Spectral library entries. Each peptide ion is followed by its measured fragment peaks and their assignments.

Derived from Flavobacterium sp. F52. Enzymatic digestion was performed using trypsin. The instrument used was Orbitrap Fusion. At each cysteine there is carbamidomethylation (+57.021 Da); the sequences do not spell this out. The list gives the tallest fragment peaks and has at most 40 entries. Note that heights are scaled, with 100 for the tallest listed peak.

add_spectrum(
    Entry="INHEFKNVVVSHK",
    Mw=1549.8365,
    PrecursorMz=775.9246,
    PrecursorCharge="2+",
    ms2=[(284.172, 17, "y2"), (318.132, 12), (347.181, 12, "b3-H2O"), (348.164, 11, "b3-NH3"), (348.174, 17), (365.194, 39, "b3"), (470.271, 24, "y4"), (477.214, 11, "b4-NH3"), (492.251, 11), (494.234, 51, "b4"), (542.290, 12), (585.326, 11, "y10-NH3++"), (596.788, 13), (632.328, 15), (653.357, 16, "y11-H2O++"), (662.363, 87, "y11++"), (662.858, 100, "y11++ isotope"), (668.403, 13, "y6"), (688.864, 14), (689.389, 13), (693.868, 17, "b12-H2O++"), (694.870, 17), (702.867, 38, "b12++"), (703.379, 15), (704.376, 19), (711.868, 41), (719.384, 33, "y12++"), (719.883, 39, "y12++ isotope"), (724.378, 14), (758.407, 33), (766.915, 42, "p-H2O++"), (767.415, 88, "p-NH3++"), (778.300, 17), (778.395, 11), (782.452, 15, "y7"), (910.540, 24, "y8"), (965.470, 13, "b8-NH3"), (982.505, 31, "b8"), (1057.609, 13, "y9"), (1057.626, 15)]
)
P(correct): 99%

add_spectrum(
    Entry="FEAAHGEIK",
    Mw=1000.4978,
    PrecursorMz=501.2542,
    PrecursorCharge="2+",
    ms2=[(249.125, 14, "a2"), (260.199, 16, "y2"), (277.121, 16, "b2"), (324.131, 12, "internal HGE"), (348.158, 9, "b3"), (363.202, 14, "y7++"), (395.164, 9, "internal AHGE"), (419.216, 7, "y8-NH3++"), (427.718, 11, "y8++"), (437.213, 12, "internal HGEI"), (443.723, 9), (446.259, 37, "y4"), (453.217, 7), (466.204, 42), (478.196, 10), (528.254, 11), (577.237, 9), (579.287, 20), (583.317, 47, "y5"), (593.211, 19), (595.244, 11), (596.254, 17), (613.266, 9, "b6"), (614.305, 11), (654.355, 37, "y6"), (690.332, 16), (708.326, 8), (714.317, 9, "a7"), (724.341, 9), (725.333, 19), (725.392, 100, "y7"), (728.284, 7), (742.313, 21, "b7"), (742.361, 17), (756.272, 9), (757.278, 11), (789.384, 7), (836.431, 10, "y8-H2O"), (854.430, 36, "y8"), (905.425, 12)]
)
P(correct): 99%

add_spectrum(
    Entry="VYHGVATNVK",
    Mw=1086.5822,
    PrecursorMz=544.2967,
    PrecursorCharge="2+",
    ms2=[(235.146, 4, "a2"), (273.135, 4), (382.185, 4, "b3-H2O"), (386.144, 4), (400.197, 35, "b3"), (401.193, 8), (404.190, 4), (413.230, 99, "y8++"), (422.214, 5), (457.217, 19, "b4"), (461.272, 4, "y4"), (477.242, 12), (494.763, 43, "y9++"), (496.276, 6), (500.263, 4), (512.297, 5), (522.281, 29), (526.301, 6), (528.295, 7), (532.306, 20, "y5"), (535.294, 7, "p-H2O++"), (535.788, 15, "p-NH3++"), (556.287, 12, "b5"), (557.300, 5), (580.280, 16), (585.346, 7), (627.323, 8, "b6"), (631.372, 10, "y6"), (679.347, 11), (688.395, 100, "y7"), (697.358, 6), (710.359, 8, "b7-H2O"), (728.373, 6, "b7"), (729.374, 6), (824.398, 8, "b8-H2O"), (825.452, 49, "y8"), (842.412, 21, "b8"), (871.378, 4), (878.459, 9), (941.472, 7, "b9")]
)
P(correct): 99%

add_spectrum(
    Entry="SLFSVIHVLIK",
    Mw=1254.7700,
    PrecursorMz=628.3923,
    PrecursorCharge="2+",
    ms2=[(260.201, 8), (348.190, 16, "b3"), (350.219, 13, "internal VIH"), (417.213, 21, "b4-H2O"), (435.222, 16, "b4"), (437.248, 9, "internal SVIH"), (449.288, 8, "internal VIHV"), (454.798, 21, "y8++"), (463.302, 24, "internal IHVL"), (472.347, 27, "y4"), (516.278, 17, "b5-H2O"), (519.827, 9), (528.333, 82, "y9++"), (536.318, 15), (576.381, 10), (584.321, 9), (584.872, 10, "y10++"), (585.377, 17), (609.406, 77, "y5"), (614.289, 10), (619.381, 11, "p-H2O++"), (649.400, 34), (675.458, 14), (683.385, 27), (685.326, 40), (722.489, 100, "y6"), (762.483, 14), (784.429, 13, "b7"), (796.469, 16), (798.411, 19), (821.556, 57, "y7"), (883.503, 20, "b8"), (885.445, 45), (908.588, 100, "y8"), (909.548, 17), (996.588, 10, "b9"), (997.585, 10, "b9 isotope"), (1055.556, 13), (1055.659, 76, "y9"), (1142.581, 9)]
)
P(correct): 99%